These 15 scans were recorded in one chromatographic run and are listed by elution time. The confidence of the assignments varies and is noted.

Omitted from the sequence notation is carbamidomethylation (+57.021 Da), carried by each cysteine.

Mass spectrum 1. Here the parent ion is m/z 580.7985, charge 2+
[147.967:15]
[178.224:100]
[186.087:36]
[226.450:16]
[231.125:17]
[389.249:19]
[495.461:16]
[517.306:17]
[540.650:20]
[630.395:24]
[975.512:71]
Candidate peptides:
1. GQSEEIQK(+114.04)K, probability 85%
2. GQSEEIQKK(+114.04), probability 10%
These differ only in where the modification sits.
Monoisotopic mass: 1159.5833 Da; Order taken from the database: G1-Q2, S3-E5, K8-K9
Peak assignments under the best match: 186.087 [b2], 389.249 [y2], 517.306 [y3], 630.395 [y4], 975.512 [y7]

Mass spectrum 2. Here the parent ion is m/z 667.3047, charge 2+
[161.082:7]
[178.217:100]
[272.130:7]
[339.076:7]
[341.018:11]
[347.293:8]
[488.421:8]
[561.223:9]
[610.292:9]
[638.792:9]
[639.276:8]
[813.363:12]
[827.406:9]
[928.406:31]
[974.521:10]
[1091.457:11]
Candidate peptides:
1. K(+114.04)YDYDSSSVR, probability 90%
Monoisotopic mass: 1332.5946 Da; Order taken from the database: Y4-R10
Peak assignments: 813.363 [y7], 928.406 [y8], 1091.457 [y9]

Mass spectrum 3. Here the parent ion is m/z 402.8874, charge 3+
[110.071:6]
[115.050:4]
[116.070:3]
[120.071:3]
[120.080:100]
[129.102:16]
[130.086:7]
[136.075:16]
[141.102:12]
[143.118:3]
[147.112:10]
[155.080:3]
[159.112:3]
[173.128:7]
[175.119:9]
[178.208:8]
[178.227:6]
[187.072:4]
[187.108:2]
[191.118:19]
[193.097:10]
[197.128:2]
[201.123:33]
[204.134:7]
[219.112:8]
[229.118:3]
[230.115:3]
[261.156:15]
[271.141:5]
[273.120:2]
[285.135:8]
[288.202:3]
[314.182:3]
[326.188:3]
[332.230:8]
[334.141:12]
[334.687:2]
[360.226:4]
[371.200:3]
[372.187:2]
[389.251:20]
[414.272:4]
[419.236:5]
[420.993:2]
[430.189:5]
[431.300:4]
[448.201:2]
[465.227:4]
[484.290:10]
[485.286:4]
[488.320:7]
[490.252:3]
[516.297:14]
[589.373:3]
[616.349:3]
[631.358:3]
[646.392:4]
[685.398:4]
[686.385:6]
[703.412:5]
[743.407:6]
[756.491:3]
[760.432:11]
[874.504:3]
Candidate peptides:
1. FADIGNTVK(+114.04)K, probability 98%
Monoisotopic mass: 1205.6404 Da; Order taken from the database: F1-A2
Peak assignments: 120.080 [Imm-F], 129.102 [y1-H2O], 130.086 [y1-NH3], 147.112 [y1], 173.128 [internal TV-CO], 187.072 [internal AD], 191.118 [a2], 201.123 [internal TV], 219.112 [b2], 229.118 [internal DI], 273.120 [internal GNT], 334.141 [b3], 372.187 [internal GNTV], 389.251 [y2], 488.320 [y3], 589.373 [y4], 685.398 [y5-H2O], 686.385 [y5-NH3], 703.412 [y5], 743.407 [y6-NH3], 760.432 [y6]

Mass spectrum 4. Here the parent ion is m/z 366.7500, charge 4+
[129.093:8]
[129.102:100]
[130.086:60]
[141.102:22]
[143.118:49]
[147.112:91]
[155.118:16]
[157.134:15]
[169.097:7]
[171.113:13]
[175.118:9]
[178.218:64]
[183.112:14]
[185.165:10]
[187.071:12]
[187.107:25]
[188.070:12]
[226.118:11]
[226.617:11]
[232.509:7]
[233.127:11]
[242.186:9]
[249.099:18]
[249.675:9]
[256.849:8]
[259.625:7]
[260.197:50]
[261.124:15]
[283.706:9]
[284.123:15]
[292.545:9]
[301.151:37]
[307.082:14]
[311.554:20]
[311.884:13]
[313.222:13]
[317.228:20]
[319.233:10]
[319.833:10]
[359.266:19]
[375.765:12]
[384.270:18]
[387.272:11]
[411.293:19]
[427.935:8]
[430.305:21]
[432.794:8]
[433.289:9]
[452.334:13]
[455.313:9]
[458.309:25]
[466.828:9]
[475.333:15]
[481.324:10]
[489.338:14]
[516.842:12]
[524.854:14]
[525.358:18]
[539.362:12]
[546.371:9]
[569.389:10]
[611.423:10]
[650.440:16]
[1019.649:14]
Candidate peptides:
1. K(+114.04)AIKLRPIAVIK, probability 65%
2. KAIK(+114.04)LRPIAVIK, probability 35%
These differ only in where the modification sits.
Peak assignments under the best match: 129.102 [y1-H2O], 130.086 [y1-NH3], 147.112 [y1], 242.186 [y2-H2O], 260.197 [y2], 313.222 [internal AIK], 359.266 [y3], 384.270 [y10 3+], 430.305 [y4], 455.313 [y8 2+], 611.423 [y11 2+], 650.440 [b5-H2O]

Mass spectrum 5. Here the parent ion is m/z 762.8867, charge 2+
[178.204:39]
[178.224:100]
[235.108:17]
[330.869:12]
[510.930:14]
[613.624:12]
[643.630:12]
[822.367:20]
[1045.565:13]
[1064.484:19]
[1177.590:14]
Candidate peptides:
1. SFLLK(+114.04)DSETSQR, probability 90%
Monoisotopic mass: 1523.7580 Da; Order taken from the database: S1-F2, D6-R12
Peak assignments: 235.108 [b2], 822.367 [y7], 1064.484 [y8], 1177.590 [y9]

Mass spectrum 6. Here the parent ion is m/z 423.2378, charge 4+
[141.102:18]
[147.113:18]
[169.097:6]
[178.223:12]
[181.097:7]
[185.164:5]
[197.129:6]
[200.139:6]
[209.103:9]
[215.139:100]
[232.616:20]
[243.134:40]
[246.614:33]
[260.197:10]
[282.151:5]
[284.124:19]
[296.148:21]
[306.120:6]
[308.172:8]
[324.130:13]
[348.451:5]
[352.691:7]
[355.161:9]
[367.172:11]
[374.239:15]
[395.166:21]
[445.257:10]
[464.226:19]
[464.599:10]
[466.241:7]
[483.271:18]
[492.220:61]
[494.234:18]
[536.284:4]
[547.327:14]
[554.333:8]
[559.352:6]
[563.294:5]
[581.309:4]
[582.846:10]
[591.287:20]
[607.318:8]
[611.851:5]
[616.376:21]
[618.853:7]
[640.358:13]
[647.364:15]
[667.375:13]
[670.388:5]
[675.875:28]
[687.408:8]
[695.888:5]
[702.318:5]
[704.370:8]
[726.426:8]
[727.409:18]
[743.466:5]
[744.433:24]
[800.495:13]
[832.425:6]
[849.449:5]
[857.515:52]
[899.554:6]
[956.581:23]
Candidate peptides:
1. IEPADAHVLQK(+114.04)NLK, probability 99%
Monoisotopic mass: 1688.9210 Da; Order taken from the database: I1-E2
Peak assignments: 141.102 [internal PA-CO], 147.113 [y1], 169.097 [internal PA], 209.103 [internal AH], 215.139 [a2], 243.134 [b2], 260.197 [y2], 284.124 [internal PAD], 308.172 [internal AHV], 324.130 [internal DAH], 355.161 [internal PADA], 374.239 [y3], 395.166 [internal ADAH], 483.271 [y12 3+], 492.220 [internal PADAH], 547.327 [y8 2+], 582.846 [y9 2+], 591.287 [internal PADAHV], 616.376 [y4], 640.358 [y10 2+], 675.875 [y11 2+], 727.409 [y5-NH3], 744.433 [y5], 857.515 [y6], 956.581 [y7]

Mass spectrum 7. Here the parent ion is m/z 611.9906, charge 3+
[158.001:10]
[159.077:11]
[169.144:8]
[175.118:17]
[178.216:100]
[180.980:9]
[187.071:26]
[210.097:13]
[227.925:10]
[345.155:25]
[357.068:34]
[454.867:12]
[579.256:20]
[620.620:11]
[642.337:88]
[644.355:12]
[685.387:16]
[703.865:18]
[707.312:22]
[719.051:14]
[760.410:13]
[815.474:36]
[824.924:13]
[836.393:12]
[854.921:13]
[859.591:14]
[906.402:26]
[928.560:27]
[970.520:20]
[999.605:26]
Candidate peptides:
1. RYDGSQQALDLK(+114.04)GLR, probability 90%
Monoisotopic mass: 1832.9493 Da; Order taken from the database: R1-S5, D10-L14
Peak assignments: 175.118 [y1], 345.155 [b6-H2O 2+], 579.256 [b5], 707.312 [b6], 815.474 [y6], 906.402 [b8], 928.560 [y7], 999.605 [y8]

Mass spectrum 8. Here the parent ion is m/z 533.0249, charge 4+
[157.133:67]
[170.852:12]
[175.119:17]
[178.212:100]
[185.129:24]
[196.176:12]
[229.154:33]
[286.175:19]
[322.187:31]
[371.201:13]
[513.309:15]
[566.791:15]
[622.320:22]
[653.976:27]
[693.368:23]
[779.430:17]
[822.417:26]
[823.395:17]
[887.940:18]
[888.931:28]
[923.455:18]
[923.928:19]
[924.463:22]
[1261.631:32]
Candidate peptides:
1. AIVAGDQNVEYK(+114.04)GTVWHK, probability 80%
2. AIVAGDQNVEYKGTVWHK(+114.04), probability 5%
These differ only in where the modification sits.
Peak assignments under the best match: 157.133 [a2], 185.129 [b2], 566.791 [y8 2+], 622.320 [y9-H2O 2+], 887.940 [y14 2+], 923.455 [b16 2+], 1261.631 [y9]

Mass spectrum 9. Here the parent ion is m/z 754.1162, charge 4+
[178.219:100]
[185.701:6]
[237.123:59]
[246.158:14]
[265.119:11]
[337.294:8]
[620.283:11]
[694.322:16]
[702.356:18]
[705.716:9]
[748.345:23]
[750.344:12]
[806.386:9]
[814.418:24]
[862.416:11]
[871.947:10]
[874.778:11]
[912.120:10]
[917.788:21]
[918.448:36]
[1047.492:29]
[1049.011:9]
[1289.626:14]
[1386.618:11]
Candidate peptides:
1. TYEEGLKHEANNPQLK(+114.04)EGLQNMEAR, probability 90%
Monoisotopic mass: 3012.4359 Da; Order taken from the database: T1-Y2, E3-N12, P13-Q14, G18-L19, N21-E23, A24-R25
Peak assignments: 237.123 [a2], 246.158 [y2], 265.119 [b2], 620.283 [y5], 748.345 [y6], 806.386 [b14 2+], 814.418 [y13 2+], 918.448 [y8], 1047.492 [y9], 1289.626 [y10], 1386.618 [b12]

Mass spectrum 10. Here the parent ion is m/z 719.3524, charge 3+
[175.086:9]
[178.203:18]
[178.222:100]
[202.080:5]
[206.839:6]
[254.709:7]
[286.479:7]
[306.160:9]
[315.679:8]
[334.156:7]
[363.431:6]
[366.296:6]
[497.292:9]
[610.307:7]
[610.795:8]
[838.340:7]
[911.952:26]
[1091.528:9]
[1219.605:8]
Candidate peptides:
1. FWDFELVKDENSTQK(+114.04)R, probability 50%
2. FWDFELVK(+114.04)DENSTQKR, probability 10%
3. something unlisted, probability 40%
These differ only in where the modification sits.
Peak assignments under the best match: 306.160 [a2], 334.156 [b2], 610.307 [y9 2+], 911.952 [y14 2+], 1219.605 [y9]

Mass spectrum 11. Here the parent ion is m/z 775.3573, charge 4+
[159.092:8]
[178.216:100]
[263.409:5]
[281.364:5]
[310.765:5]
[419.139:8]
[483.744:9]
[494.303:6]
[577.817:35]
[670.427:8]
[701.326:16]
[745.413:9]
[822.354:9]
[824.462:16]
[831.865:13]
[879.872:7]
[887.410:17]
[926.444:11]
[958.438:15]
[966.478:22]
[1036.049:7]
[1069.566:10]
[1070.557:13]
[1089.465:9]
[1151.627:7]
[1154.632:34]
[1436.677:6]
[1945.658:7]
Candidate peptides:
1. K(+114.04)QSHAASAAPQASSPPDYTMAWAEYYR, probability 60%
2. something unlisted, probability 40%
Peak assignments: 159.092 [Imm-W], 483.744 [b9 2+], 701.326 [y5], 831.865 [y13 2+], 887.410 [y6], 958.438 [y7], 966.478 [b9], 1089.465 [y8], 1436.677 [b14]

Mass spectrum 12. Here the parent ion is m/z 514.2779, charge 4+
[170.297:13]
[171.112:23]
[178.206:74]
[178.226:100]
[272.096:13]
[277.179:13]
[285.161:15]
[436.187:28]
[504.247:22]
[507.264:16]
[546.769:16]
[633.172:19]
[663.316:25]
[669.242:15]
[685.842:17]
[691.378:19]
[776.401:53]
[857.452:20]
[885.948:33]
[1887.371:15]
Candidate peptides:
1. LGIGTK(+114.04)MLNHVLNICEK, probability 90%
Monoisotopic mass: 2053.0813 Da; Order taken from the database: L1-G2, T5-K6, M7-V11, N13-I14, C15-K17
Peak assignments: 171.112 [b2], 436.187 [y3], 663.316 [y5], 685.842 [y11 2+], 776.401 [y6], 857.452 [y13 2+], 885.948 [y14 2+]

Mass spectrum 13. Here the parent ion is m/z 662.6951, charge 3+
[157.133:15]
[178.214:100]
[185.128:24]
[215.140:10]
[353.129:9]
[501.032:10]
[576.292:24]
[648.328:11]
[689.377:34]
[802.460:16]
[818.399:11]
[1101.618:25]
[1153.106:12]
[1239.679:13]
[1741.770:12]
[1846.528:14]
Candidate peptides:
1. LAVEETK(+114.04)GELLLQLCR, probability 90%
Monoisotopic mass: 1985.0616 Da; Order taken from the database: L1-A2, V3-L10, Q13-R16
Peak assignments: 157.133 [a2], 185.128 [b2], 576.292 [y4], 689.377 [y5], 802.460 [y6]

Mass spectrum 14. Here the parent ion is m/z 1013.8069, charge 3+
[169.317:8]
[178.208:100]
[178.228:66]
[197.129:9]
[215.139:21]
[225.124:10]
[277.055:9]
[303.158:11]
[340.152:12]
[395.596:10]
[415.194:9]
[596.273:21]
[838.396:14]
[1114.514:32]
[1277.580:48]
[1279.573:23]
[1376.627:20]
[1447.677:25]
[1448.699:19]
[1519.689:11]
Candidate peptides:
1. ELDPTNMTYITNQAAVYFEK(+114.04)GDYNK, probability 90%
Monoisotopic mass: 3038.3968 Da; Order taken from the database: E1-T11, N12-A14, F18-E19, G21-K25
Peak assignments: 215.139 [a2], 225.124 [b2-H2O], 340.152 [b3-H2O], 415.194 [internal K(+114.04)GD], 596.273 [y5], 838.396 [y6], 1114.514 [y8], 1277.580 [y9], 1279.573 [b11], 1376.627 [y10], 1447.677 [y11]

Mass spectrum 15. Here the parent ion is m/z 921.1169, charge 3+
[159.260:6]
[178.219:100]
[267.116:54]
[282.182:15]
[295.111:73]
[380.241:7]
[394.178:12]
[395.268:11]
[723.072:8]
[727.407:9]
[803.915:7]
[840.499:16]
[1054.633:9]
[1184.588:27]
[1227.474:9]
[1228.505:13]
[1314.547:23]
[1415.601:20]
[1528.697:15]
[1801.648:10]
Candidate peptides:
1. MYVPALIFGQLLTSSNYDDDEK(+114.04)K, probability 55%
2. something unlisted, probability 45%
Peak assignments: 267.116 [a2], 282.182 [internal PAL], 295.111 [b2], 394.178 [b3], 395.268 [internal PALI], 1184.588 [y20 2+], 1314.547 [y10], 1415.601 [y11], 1528.697 [y12]

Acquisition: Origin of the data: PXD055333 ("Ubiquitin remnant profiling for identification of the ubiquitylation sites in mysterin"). The sample under study is from Homo sapiens. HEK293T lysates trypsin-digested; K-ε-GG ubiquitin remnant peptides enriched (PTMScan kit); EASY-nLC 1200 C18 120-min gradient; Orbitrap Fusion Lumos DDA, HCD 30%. Conditions of this sample: strain: HEK293T; material: cells; genotype: mysterin wild type overexpression; extract: K-ε-GG ubiquitin remnant peptide enrichment. Digestion was done with trypsin. Note that the data were acquired on Orbitrap Fusion Lumos with HCD fragmentation.